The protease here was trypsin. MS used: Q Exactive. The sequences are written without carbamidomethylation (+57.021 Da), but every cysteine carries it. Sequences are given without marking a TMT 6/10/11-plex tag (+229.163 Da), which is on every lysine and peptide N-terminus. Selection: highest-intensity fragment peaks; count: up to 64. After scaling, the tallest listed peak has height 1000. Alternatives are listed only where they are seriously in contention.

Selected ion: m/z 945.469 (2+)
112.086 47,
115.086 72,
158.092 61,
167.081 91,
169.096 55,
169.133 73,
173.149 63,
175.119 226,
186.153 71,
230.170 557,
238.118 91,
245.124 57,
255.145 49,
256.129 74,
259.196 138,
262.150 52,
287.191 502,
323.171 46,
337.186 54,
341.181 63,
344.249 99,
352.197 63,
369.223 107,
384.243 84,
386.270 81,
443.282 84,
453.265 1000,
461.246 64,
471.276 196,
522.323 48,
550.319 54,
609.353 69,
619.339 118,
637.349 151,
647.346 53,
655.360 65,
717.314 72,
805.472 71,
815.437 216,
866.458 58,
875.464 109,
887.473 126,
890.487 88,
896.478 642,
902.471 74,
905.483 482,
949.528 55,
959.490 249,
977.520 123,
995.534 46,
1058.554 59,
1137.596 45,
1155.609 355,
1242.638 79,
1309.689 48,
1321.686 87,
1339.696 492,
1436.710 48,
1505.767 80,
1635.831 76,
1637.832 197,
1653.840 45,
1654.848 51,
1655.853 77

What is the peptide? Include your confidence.
GPS[Phospho]PSPVGSPASVAQSR
Reliability: probable

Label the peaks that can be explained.
b3-H3PO4 453.27
precursor-H3PO4^2 896.48
cleaved tag 230.17
b1 287.19
y14 1339.70
y12 1155.61
y10 959.49
y1 175.12
y8 815.44
b5-H3PO4 637.35
a1 259.20
b9-H3PO4 977.52
int(SPA-H2O) 238.12
b8-H3PO4 890.49
y14-H2O 1321.69
b2 384.24
y16-H3PO4 1505.77
y13 1242.64
y9 902.47
int(SPA) 256.13
b5-H2O 717.31
y4 461.25
int(SPVG) 341.18
y1-NH3 158.09
y11 1058.55
y2-NH3 245.12
int(PA) 169.10
b4-H3PO4 550.32
y6 647.35
y2 262.15
R-NH3 immonium 112.09
y12-H2O 1137.60